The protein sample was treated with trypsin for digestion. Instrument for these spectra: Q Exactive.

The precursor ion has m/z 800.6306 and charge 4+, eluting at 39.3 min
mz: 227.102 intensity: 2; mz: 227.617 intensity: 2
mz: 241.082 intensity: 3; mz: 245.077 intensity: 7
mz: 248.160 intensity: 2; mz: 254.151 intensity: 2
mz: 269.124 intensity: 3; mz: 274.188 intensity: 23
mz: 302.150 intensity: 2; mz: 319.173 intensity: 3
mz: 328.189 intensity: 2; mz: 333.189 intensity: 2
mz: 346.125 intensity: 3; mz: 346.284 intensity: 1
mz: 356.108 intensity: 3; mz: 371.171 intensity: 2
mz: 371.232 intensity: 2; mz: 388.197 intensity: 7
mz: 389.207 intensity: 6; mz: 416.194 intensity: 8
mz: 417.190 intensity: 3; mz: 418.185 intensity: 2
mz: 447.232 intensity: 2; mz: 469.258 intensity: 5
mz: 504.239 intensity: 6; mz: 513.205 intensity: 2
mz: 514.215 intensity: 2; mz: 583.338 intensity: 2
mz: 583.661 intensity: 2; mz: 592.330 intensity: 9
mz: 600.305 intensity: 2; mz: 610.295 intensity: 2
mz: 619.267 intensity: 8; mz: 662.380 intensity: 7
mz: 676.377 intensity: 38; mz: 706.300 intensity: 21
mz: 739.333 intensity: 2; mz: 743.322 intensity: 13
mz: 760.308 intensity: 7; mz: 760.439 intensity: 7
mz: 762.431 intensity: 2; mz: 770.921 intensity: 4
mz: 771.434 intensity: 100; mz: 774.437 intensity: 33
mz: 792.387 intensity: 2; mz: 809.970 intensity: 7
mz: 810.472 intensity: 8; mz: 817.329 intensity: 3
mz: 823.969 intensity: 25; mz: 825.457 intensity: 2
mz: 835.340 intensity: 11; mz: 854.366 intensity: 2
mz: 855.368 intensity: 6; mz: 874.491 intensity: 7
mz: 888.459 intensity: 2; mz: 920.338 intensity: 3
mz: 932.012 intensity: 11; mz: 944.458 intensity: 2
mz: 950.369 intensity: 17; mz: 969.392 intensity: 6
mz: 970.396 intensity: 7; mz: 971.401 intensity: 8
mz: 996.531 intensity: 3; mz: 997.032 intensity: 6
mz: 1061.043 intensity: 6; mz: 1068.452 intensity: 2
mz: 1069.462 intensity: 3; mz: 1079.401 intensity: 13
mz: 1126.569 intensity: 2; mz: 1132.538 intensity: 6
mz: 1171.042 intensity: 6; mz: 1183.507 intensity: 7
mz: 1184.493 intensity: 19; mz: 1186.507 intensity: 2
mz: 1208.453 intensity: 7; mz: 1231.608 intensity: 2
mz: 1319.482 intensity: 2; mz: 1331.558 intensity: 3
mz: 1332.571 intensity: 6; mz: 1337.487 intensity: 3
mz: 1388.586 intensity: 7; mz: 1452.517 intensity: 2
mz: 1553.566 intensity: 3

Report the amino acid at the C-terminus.
R (arginine).

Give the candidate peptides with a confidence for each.
RTGSVSAVRPTAPAPVVTDEEEDESDDDVR
Estimated confidence: 99%
Other possibilities: none found

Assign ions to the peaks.
274.188 y2 +VR | 389.207 y3 +D | 504.239 y4 +D | 619.267 y5 +D | 706.300 y6 +S | 835.340 y7 +E | 950.369 y8 +D | 1079.401 y9 +E | 1208.453 y10 +E | 1337.487 y11 +E | 1452.517 y12 +D | 1553.566 y13 +T | 592.330 b12++ | 676.377 b14++ +PA | 774.437 b16++ +PV | 823.969 b17++ +V | 874.491 b18++ +T | 583.338 b18+++ | 932.012 b19++ +D | 996.531 b20++ +E | 1061.043 b21++ +E | 817.329 y7-H2O | 1319.482 y11-H2O | 245.077 int DE | 346.125 int TDE | 997.032 b20++ isotope
Probable co-eluting peptide: GGPGFNVDDEYQSGR, 2+, precursor 799.35. Ions: 269.124 b4 | 319.173 y3 | 416.194 b5 | 447.232 y4 | 610.295 y5 | 739.333 y6 | 854.366 y7 | 969.392 y8 | 1068.452 y9